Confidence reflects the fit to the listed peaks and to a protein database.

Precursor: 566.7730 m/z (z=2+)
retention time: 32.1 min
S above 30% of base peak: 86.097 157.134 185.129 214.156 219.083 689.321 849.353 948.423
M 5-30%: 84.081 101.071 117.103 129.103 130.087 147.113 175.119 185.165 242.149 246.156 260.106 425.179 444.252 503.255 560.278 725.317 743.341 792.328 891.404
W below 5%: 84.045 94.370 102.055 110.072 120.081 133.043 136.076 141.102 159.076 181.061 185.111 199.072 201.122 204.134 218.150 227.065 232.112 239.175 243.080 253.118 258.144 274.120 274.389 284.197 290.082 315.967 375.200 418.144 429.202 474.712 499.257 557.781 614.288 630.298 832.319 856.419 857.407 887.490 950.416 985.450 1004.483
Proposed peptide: ALVC(cam)E(cam)QEAR
Conf.: 0.85
Runners-up: something else (0.15)
PTMs: carbamidomethylation on C4 and carbamidomethylation on E5
Formula: C45H77N15O17S
Calculated monoisotopic mass: 1131.5343 Da
Matched intensity: 62%
Cleavages seen: 7 of 8
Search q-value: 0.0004
Measured neutral mass: 1131.531 Da
Labelled peaks:
| m/z | ion |
|---|---|
| 175.119 | y1 |
| 246.156 | y2 |
| 375.200 | y3 |
| 503.255 | y4 |
| 689.321 | y5 |
| 849.353 | y6 |
| 425.179 | y6++ |
| 948.423 | y7 |
| 474.712 | y7++ |
| 185.129 | b2 |
| 284.197 | b3 |
| 630.298 | b5 |
| 832.319 | y6-NH3 |
| 157.134 | a2 |
| 232.112 | int(VC(cam)-CO) |
| 260.106 | int(VC(cam)) |
| 84.045 | imm(E-H2O) |
| 86.097 | imm(L/I) |
| 101.071 | imm(Q) |
| 102.055 | imm(E) |
| 133.043 | imm(C(cam)) |

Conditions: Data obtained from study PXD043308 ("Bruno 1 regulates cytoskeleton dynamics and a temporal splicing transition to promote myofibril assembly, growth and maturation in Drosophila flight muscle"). The sample material stems from Drosophila melanogaster. Experimental condition: material: flight muscle. The proteins had been digested by trypsin. Mass spectrometer: Q Exactive HF. Fragmentation method: HCD.